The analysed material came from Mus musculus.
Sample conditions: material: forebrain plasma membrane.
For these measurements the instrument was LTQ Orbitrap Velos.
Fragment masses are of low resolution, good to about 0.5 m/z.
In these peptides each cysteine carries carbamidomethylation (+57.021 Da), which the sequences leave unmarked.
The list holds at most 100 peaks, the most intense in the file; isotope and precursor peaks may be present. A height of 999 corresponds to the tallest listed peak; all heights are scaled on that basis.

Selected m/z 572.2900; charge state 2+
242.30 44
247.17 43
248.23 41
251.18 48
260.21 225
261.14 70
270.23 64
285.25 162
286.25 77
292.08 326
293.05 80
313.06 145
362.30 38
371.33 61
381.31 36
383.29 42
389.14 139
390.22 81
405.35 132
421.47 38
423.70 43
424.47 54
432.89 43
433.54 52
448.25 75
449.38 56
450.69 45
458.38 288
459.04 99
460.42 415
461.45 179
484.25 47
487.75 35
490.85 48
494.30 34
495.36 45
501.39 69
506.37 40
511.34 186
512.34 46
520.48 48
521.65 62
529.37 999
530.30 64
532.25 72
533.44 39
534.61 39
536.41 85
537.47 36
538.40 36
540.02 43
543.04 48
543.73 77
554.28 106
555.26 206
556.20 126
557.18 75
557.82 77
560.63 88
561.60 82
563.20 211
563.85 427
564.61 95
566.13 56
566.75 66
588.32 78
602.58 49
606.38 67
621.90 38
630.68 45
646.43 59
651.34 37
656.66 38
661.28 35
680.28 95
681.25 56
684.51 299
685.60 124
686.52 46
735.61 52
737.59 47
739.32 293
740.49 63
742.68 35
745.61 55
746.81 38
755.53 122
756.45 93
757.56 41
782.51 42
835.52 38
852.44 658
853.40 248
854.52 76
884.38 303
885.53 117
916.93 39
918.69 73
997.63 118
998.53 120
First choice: LFQS[Phospho]EKAIK
P(correct): 0.95
Modifications: phosphorylation on S4; Formula: C49H83N12O17P; Theoretical neutral mass: 1142.5737 Da; Backbone bonds with an ion: 4 of 8; Observed mass: 1142.565 Da
Peak annotations: 260.21 [y2] | 389.14 [b3] | 458.38 [b4-H3PO4] | 563.20 [p-H2O 2+] | 588.32 [y5] | 755.53 [y6] | 884.38 [b7] | 885.53 [b7 M+1] | 997.63 [b8]